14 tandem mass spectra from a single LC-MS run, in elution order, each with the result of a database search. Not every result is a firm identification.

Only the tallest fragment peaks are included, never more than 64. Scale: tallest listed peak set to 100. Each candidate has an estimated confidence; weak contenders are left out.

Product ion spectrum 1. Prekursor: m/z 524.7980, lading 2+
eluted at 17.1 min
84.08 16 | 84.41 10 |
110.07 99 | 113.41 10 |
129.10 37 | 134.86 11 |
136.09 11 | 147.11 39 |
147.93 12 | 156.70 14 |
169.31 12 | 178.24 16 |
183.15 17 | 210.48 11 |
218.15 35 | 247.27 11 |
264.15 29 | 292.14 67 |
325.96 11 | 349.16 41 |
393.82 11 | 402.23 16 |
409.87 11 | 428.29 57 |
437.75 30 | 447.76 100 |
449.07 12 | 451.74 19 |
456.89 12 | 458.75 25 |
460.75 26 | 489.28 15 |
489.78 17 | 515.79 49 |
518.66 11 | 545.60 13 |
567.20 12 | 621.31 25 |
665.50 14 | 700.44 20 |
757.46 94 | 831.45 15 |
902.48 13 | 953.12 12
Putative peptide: [Delta:H(2)C(2)]-AGHGSGKPLAK
Reliability: likely
Alternative assignments: nothing close
Peak assignments: 447.76: y9 2+, 110.07: imm H, 757.46: y8, 292.14: b3, 428.29: y4, 515.79: precursor-H2O 2+, 349.16: b4, 147.11: y1, 129.10: y1-H2O, 218.15: y2, 264.15: a3, 621.31: b7, 700.44: y7, 451.74: b10 2+, 84.08: imm K-NH3, 831.45: b9, 902.48: b10

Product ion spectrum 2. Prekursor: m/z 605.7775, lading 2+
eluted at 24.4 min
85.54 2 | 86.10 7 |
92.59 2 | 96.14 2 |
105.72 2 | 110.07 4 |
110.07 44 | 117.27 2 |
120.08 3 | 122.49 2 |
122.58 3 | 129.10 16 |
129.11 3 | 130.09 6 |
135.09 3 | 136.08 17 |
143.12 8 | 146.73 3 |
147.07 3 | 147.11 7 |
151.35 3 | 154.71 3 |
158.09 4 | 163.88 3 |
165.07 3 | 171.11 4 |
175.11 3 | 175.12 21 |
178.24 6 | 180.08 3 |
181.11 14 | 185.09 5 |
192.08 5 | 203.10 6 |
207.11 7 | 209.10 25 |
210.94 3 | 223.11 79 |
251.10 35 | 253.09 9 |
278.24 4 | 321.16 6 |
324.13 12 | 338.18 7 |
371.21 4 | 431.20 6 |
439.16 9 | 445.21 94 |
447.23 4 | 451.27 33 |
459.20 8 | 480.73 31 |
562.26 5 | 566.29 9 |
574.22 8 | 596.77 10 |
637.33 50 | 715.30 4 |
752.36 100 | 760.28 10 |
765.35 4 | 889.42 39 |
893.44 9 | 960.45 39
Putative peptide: unknown

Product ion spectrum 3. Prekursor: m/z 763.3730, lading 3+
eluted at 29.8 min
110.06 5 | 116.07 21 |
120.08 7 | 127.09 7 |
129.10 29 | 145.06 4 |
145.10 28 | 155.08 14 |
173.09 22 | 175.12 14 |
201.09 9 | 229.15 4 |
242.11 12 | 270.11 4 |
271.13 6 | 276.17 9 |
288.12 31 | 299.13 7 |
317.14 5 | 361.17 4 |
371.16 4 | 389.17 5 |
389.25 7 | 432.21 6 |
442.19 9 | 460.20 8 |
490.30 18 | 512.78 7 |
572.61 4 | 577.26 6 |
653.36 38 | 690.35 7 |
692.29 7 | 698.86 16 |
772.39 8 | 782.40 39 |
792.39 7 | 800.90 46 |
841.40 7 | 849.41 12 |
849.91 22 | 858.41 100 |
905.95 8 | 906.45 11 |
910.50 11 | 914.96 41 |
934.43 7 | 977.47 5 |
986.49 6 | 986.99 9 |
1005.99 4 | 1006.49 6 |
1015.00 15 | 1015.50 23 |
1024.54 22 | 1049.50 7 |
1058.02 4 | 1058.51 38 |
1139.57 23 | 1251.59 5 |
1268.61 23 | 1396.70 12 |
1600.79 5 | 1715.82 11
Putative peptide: no peptide assigned

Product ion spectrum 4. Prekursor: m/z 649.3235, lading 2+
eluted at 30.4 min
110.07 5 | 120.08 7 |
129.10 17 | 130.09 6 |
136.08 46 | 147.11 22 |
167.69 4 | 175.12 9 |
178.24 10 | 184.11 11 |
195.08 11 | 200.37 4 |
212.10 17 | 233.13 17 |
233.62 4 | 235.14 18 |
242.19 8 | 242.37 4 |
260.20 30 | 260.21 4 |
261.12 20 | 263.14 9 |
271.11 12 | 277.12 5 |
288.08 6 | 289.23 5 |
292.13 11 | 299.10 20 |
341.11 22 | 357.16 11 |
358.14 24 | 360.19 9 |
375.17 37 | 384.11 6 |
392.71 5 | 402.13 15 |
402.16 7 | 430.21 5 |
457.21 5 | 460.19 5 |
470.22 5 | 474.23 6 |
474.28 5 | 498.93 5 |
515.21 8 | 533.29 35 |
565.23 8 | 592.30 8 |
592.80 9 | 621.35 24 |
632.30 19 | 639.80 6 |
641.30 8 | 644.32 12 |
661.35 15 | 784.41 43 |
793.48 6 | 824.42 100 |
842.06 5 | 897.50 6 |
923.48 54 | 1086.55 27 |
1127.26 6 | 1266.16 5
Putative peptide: not identified

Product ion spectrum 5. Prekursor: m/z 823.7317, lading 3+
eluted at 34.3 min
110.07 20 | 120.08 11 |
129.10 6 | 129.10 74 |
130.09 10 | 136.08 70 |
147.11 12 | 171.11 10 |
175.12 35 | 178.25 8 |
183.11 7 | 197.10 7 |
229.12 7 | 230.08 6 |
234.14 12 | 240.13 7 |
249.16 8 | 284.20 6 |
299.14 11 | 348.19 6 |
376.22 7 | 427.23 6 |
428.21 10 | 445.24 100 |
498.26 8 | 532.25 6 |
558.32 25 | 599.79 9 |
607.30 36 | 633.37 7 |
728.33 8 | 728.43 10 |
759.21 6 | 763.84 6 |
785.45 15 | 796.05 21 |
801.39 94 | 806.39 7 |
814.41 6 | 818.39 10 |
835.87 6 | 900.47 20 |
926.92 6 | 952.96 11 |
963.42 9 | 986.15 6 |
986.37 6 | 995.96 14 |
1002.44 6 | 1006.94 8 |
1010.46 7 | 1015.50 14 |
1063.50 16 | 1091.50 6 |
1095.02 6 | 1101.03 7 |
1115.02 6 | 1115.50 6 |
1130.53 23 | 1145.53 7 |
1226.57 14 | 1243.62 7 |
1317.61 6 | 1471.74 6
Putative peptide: IKNDKGEDYYLDDN[Deamidated]GGILPNSK
Reliability: near certain
Alternative assignments: nothing close
Elemental formula: C107H165N27O40
Error: +1.0 ppm
Peak assignments: 445.24: y4, 129.10: y1-H2O, 136.08: imm Y, 558.32: y5, 1130.53: y11, 900.47: y9, 1063.50: b9, 785.45: y8, 1226.57: b10, 1015.50: y10, 147.11: y1, 234.14: y2, 299.14: internal PNS, 171.11: internal GI, 428.21: y4-NH3, 728.43: y7, 130.09: y1-NH3, 1243.62: y12, 229.12: internal LD, 230.08: internal ND, 427.23: y4-H2O, 284.20: internal GIL, 532.25: b9 2+, 348.19: y3, 926.92: y17-H2O 2+

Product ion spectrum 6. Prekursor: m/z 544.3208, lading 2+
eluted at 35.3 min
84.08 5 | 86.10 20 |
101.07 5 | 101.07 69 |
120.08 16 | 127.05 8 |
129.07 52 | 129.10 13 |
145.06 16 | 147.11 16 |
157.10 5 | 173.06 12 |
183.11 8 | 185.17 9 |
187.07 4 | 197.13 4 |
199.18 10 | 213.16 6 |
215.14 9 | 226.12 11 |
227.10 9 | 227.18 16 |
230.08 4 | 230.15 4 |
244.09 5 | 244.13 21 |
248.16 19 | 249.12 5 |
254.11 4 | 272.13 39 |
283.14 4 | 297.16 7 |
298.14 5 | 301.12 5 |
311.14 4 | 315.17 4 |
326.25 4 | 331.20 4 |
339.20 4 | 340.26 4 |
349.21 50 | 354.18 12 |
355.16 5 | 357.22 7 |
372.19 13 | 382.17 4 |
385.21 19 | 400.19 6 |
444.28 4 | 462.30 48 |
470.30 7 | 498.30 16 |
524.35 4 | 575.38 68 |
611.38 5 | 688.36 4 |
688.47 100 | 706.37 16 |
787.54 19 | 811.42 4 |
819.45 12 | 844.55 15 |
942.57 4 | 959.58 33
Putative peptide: GAN[Deamidated]GVIIITTK
Reliability: near certain
Alternative assignments: nothing close
Elemental formula: C48H86N12O16
Error: -1.3 ppm
Peak assignments: 688.47: y6, 101.07: a2, 575.38: y5, 129.07: b2, 349.21: y3, 462.30: y4, 272.13: internal N[Deamidated]GV, 959.58: y9, 86.10: imm L/I, 248.16: y2, 385.21: internal N[Deamidated]GVI, 787.54: y7, 227.18: internal II, 145.06: internal N[Deamidated]G-CO, 147.11: y1, 844.55: y8, 129.10: y1-H2O, 372.19: a5, 173.06: internal N[Deamidated]G, 199.18: internal II-CO, 215.14: internal IT, 185.17: internal VI-CO, 213.16: internal VI, 400.19: b5, 244.09: b3, 301.12: b4, 84.08: imm K-NH3, 157.10: internal GV, 382.17: b5-H2O, 197.13: internal IT-H2O, 444.28: y4-H2O, 230.15: y2-H2O, 326.25: internal VII, 331.20: y3-H2O, 340.26: internal III, 187.07: internal AN[Deamidated]

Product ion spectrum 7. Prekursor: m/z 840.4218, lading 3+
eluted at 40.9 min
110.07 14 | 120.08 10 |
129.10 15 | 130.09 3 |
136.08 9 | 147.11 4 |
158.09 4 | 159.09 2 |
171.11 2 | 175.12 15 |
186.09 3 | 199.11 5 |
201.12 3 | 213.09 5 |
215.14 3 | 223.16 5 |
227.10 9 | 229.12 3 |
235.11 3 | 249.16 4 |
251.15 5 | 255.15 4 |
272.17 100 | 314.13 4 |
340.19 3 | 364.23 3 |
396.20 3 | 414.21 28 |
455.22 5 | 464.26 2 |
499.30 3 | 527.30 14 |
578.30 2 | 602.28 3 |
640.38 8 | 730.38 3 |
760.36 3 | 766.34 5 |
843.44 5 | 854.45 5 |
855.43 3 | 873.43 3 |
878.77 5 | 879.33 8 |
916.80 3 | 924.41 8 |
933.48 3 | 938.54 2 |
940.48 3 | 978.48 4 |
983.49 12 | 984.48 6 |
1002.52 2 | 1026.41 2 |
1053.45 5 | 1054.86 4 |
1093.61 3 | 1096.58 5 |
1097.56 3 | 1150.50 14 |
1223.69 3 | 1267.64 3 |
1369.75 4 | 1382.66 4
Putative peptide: LYHIIKPEIDFPEGTSEYDPR
Reliability: very likely
Alternative assignments: nothing close
Elemental formula: C116H171N27O36
Error: +2.2 ppm
Peak assignments: 272.17: y2, 414.21: b3, 175.12: y1, 1150.50: y10, 110.07: imm H, 527.30: b4, 120.08: imm F, 136.08: imm Y, 227.10: internal PE, 924.41: y8, 640.38: b5, 199.11: internal PE-CO, 223.16: internal HI-CO, 1053.45: y9, 251.15: internal HI, 213.09: internal DP, 766.34: y6, 455.22: internal PEID, 255.15: y2-NH3, 1369.75: b11, 158.09: y1-NH3, 249.16: a2, 201.12: internal ID-CO, 396.20: b3-H2O, 340.19: internal PEI, 602.28: internal PEIDF, 499.30: a4, 364.23: internal HII, 229.12: internal ID

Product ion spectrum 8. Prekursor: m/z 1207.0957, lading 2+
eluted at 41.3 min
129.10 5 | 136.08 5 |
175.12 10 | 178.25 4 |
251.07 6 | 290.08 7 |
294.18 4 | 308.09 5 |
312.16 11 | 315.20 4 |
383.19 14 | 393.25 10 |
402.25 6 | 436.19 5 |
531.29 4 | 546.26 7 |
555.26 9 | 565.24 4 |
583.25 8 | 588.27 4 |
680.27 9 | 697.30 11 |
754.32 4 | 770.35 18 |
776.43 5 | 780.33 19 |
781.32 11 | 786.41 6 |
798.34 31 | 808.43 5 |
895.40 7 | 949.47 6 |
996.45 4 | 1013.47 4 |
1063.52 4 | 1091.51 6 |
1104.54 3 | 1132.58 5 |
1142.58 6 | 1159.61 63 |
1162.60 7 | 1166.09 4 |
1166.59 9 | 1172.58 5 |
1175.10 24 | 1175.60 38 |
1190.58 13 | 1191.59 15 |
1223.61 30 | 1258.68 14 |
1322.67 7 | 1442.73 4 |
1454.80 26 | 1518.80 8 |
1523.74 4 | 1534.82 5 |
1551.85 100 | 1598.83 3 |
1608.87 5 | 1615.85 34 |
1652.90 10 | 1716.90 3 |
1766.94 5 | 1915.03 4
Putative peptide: KGSM[Dioxidation]FNTPPVVPIYTAM[Oxidation]ENLR
Reliability: very likely
Alternative assignments: nothing close
Elemental formula: C106H169N27O33S2
Error: -2.0 ppm
Protein: Phosphoserine aminotransferase (serC, A0A2D3L5L3)
Peak assignments: 1551.85: y14-CH4SO, 1159.61: y10-CH4SO, 1175.60: precursor-CH4SO 2+ iso1, 1615.85: y14, 798.34: b7, 1223.61: y10, 1454.80: y13-CH4SO, 1175.10: precursor-CH4SO 2+, 780.33: b7-H2O, 770.35: a7, 1191.59: b11 iso1, 1258.68: y11-CH4SO, 1190.58: b11, 697.30: b6, 781.32: b7-NH3, 175.12: y1, 1652.90: y15-CH4SO, 393.25: internal PPVV, 555.26: a5, 680.27: b6-NH3, 583.25: b5, 1518.80: y13, 290.08: internal GSM[Dioxidation]-H2O, 546.26: b10 2+, 895.40: b8, 1322.67: y11, 1162.60: a11, 1091.51: b10, 402.25: y3, 949.47: y8-CH4SO, 786.41: y7-CH4SO, 776.43: y14-CH4SO 2+, 808.43: y14 2+, 308.09: internal GSM[Dioxidation], 436.19: b4, 136.08: imm Y, 1766.94: y16-CH4SO, 1172.58: b11-H2O, 531.29: y4, 1013.47: y8, 294.18: internal PPV, 565.24: b5-H2O, 1063.52: a10, 996.45: y8-NH3, 1716.90: y15, 1598.83: y14-NH3

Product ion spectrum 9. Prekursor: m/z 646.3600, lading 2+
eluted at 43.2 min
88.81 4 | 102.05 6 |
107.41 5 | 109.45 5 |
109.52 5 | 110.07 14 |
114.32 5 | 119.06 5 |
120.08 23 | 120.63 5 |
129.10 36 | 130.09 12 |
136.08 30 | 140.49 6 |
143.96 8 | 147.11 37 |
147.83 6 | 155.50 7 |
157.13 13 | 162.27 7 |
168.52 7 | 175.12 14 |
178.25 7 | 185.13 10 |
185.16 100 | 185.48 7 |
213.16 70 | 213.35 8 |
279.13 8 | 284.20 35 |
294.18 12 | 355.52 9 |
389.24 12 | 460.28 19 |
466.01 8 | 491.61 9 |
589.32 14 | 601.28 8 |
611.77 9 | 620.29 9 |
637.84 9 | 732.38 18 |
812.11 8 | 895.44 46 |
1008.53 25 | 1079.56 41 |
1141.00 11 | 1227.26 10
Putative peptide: LVALYE[Methyl]EALEK
Reliability: very likely
Alternative assignments: nothing close
Elemental formula: C60H98N12O19
Error: -1.3 ppm
Peak assignments: 185.16: a2, 213.16: b2, 895.44: y7, 1079.56: y9, 147.11: y1, 129.10: y1-H2O, 284.20: b3, 136.08: imm Y, 1008.53: y8, 460.28: y4, 732.38: y6, 589.32: y5, 157.13: internal AL-CO, 389.24: y3, 130.09: y1-NH3, 185.13: internal AL, 102.05: imm E

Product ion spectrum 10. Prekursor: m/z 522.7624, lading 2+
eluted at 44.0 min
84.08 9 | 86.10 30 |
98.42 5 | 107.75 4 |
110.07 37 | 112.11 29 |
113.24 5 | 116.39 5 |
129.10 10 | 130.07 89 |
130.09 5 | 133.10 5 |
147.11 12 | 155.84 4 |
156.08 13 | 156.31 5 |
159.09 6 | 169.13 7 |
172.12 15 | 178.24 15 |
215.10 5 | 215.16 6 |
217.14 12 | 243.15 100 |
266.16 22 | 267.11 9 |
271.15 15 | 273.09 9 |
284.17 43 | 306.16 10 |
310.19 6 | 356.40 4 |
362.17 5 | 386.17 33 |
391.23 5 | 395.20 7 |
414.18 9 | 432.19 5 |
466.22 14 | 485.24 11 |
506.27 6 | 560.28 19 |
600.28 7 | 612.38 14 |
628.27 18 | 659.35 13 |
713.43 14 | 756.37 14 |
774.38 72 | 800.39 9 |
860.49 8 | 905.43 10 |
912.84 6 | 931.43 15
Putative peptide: none found

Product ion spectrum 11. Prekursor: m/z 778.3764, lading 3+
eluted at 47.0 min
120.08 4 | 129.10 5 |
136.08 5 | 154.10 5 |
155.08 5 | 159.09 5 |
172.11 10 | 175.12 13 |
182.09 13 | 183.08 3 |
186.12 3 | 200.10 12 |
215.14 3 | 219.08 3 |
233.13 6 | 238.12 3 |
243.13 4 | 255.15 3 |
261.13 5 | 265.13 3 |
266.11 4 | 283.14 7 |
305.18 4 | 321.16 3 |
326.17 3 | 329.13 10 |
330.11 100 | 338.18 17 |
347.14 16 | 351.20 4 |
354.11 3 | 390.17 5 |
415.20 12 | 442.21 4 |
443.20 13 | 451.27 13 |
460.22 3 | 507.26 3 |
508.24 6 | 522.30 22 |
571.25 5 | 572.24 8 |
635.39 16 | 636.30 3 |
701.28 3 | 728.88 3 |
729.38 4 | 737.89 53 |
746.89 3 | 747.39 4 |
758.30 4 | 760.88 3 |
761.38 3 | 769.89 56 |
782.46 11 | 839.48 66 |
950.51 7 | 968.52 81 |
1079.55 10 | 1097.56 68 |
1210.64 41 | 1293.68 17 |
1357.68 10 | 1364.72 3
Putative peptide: unidentified

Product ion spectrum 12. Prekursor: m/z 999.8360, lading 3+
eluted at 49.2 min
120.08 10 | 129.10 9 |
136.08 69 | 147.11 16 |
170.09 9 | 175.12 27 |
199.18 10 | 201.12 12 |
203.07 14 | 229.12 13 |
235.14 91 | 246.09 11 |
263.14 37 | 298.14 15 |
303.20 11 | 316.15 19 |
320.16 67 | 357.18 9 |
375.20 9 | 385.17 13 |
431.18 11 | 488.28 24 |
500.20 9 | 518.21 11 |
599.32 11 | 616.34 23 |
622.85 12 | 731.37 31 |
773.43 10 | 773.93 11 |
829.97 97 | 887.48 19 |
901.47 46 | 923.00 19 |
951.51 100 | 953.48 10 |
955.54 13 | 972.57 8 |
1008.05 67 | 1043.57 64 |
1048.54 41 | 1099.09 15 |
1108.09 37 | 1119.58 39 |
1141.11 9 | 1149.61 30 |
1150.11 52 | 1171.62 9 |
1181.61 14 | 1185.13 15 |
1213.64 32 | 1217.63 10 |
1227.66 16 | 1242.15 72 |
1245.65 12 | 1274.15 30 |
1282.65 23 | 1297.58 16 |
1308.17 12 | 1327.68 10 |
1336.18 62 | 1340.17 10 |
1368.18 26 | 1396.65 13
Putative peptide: YVGMGGAM[Oxidation]EALGADISTIGSNPAGVGLFR[Methyl]R
Reliability: toss-up
Alternative assignments: nothing close
Peak assignments: 951.51: y19 2+, 829.97: y16 2+, 235.14: a2, 1242.15: y26-CH4SO 2+, 136.08: imm Y, 320.16: b3, 1008.05: y20 2+, 1043.57: y21 2+, 1336.18: y28-CH4SO 2+, 1150.11: y23-CH4SO 2+ iso1, 1108.09: y22 2+, 263.14: b2, 1213.64: y25-CH4SO 2+, 1149.61: y23-CH4SO 2+, 1274.15: y26 2+, 175.12: y1, 1368.18: y28 2+, 887.48: y17 2+, 923.00: y18 2+, 316.15: internal DIS, 1227.66: y12-NH3, 1099.09: y22-H2O 2+, 298.14: internal DIS-H2O, 1181.61: y23 2+, 229.12: internal DI, 1245.65: y25 2+, 201.12: internal IS, 622.85: y12 2+, 246.09: internal GMG, 773.93: y15 2+ iso1, 773.43: y15 2+, 120.08: imm F, 357.18: internal LGAD

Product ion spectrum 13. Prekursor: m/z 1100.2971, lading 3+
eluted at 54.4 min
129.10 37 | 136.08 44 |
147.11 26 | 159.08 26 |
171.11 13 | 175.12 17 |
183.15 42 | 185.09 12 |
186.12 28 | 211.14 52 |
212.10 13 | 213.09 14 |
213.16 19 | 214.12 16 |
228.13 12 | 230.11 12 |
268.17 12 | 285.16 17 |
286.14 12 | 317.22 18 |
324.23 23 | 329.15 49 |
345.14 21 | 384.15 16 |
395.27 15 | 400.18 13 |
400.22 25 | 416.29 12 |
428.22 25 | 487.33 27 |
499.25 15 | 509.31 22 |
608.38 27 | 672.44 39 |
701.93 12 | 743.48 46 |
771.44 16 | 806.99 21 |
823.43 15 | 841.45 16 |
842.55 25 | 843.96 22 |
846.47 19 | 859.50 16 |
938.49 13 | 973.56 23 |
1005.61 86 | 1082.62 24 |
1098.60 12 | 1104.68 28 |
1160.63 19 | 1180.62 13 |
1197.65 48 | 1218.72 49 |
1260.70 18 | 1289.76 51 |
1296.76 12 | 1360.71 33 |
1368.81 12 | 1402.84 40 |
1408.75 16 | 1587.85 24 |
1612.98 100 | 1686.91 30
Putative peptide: GGVDVAQTLKLDYINVPILANVYVAK[Carbamidomethyl]GLAVK
Reliability: likely
Alternative assignments: nothing close
Peak assignments: 1612.98: y15, 1005.61: y9, 211.14: internal PI, 1289.76: y12, 1218.72: y11, 329.15: b4, 1197.65: b12, 743.48: y7, 136.08: imm Y, 183.15: internal PI-CO, 1402.84: y13, 672.44: y6, 129.10: y1-H2O, 1360.71: b13, 1686.91: b16, 1104.68: y10, 186.12: a3, 608.38: internal PILANV, 487.33: y5, 147.11: y1, 428.22: b5, 842.55: y8, 400.22: a5, 1082.62: b11, 1587.85: b15, 324.23: internal PIL, 509.31: internal PILAN, 843.96: b16 2+, 806.99: y15 2+, 317.22: y3, 285.16: internal ANV, 214.12: b3, 841.45: b9, 395.27: internal PILA, 823.43: b9-H2O, 499.25: b6, 1180.62: b12-NH3, 171.11: internal VA, 212.10: internal QT-H2O, 230.11: internal QT, 286.14: internal DVA, 228.13: internal IN, 701.93: y13 2+

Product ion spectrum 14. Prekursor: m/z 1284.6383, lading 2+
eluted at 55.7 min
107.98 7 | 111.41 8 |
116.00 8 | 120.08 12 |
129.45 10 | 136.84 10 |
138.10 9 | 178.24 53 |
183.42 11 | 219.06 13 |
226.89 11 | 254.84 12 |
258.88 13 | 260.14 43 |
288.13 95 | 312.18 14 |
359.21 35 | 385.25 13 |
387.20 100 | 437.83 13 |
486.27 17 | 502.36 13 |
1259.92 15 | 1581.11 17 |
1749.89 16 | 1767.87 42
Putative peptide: [Delta:H(2)C(2)]-NFVVESVPDNFSTLYTHANFLK
Reliability: long shot
Alternative assignments: nothing close
Peak assignments: 387.20: b3, 288.13: b2, 260.14: a2, 1767.87: y15, 359.21: a3, 486.27: b4, 1749.89: y15-H2O, 120.08: imm F

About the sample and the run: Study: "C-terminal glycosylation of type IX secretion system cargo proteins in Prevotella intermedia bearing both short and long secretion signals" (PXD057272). The biological source of the sample is Prevotella intermedia ATCC 25611 = DSM 20706. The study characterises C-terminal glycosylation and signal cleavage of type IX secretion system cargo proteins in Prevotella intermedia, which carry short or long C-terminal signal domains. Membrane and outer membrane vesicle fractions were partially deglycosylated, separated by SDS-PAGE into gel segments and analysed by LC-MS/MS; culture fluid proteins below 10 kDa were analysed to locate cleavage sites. Sample details: strain: ATCC 25611; medium: brain-heart infusion and tryptic soy broth with hemin, vitamin K and cysteine; time: 24 h growth. Enzymatic digestion was performed using trypsin. Instrument of acquisition: Orbitrap Fusion Lumos.